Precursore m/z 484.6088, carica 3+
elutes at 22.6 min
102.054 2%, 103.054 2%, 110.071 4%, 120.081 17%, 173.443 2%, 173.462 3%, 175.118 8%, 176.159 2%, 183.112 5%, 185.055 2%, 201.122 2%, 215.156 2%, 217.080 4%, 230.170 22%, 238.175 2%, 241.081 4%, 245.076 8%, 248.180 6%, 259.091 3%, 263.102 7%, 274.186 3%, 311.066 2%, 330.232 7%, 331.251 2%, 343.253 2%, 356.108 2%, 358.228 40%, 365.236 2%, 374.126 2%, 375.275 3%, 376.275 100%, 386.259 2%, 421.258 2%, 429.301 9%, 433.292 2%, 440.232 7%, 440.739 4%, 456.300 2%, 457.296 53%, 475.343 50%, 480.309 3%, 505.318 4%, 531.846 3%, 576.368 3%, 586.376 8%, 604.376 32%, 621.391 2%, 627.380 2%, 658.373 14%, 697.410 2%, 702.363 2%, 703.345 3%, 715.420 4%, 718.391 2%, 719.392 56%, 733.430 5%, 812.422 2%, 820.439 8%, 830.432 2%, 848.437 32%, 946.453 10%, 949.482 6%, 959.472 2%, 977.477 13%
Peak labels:
376.275	y1
475.343	y2
238.175	y2 2+
733.430	y4
358.228	b1
457.296	b2
719.392	b4
848.437	b5
977.477	b6
586.376	y3-H2O
715.420	y4-H2O
702.363	b4-NH3
959.472	b6-H2O
330.232	a1
429.301	a2
576.368	a3
820.439	a5
949.482	a6
217.080	internal DE-CO
241.081	internal EE-H2O
245.076	internal DE
259.091	internal EE
263.102	internal FD
102.054	E immonium
120.081	F immonium
230.170	tag ion
Top candidate: (tmt)-QVFDEEVK(tmt)
Probability correct: 99%
PTMs: a TMT 6/10/11-plex tag on the N-terminus and a TMT 6/10/11-plex tag on K8; Molecular formula: C60[13C]8H108N12[15N]2O20; Monoisotopic mass: 1450.8073 Da; Error: -1.9 ppm; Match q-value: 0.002

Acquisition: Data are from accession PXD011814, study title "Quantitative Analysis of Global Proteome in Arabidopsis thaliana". The sample under study is from Arabidopsis thaliana. Sample conditions: material: seedling. The proteins had been digested by trypsin. Acquired on Q Exactive with HCD.